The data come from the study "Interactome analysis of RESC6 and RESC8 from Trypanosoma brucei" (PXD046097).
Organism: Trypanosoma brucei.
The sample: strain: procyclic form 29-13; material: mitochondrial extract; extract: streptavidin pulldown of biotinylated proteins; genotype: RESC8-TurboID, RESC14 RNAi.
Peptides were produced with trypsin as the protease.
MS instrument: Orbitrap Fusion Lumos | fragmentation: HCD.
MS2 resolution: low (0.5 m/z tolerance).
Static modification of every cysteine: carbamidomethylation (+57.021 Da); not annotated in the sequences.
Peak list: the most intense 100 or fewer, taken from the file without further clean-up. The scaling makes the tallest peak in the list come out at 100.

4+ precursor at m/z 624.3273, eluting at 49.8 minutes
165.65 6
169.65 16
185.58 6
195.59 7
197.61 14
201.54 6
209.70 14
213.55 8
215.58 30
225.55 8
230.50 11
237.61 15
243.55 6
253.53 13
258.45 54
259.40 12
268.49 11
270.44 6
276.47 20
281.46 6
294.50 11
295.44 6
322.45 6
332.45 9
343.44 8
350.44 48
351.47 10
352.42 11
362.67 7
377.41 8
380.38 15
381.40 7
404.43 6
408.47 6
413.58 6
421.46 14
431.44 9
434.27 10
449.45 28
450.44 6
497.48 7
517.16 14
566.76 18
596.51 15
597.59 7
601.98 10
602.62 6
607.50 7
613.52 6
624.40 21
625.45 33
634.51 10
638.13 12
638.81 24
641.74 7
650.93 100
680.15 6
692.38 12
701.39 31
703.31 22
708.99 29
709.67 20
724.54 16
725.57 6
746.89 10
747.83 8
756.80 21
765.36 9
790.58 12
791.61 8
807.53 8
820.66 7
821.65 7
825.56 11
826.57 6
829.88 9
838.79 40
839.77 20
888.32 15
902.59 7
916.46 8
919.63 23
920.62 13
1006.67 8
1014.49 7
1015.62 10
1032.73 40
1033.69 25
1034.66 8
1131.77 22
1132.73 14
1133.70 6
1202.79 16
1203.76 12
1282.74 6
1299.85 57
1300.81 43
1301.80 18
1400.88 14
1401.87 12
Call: unidentified
Measured neutral mass: 2493.280 Da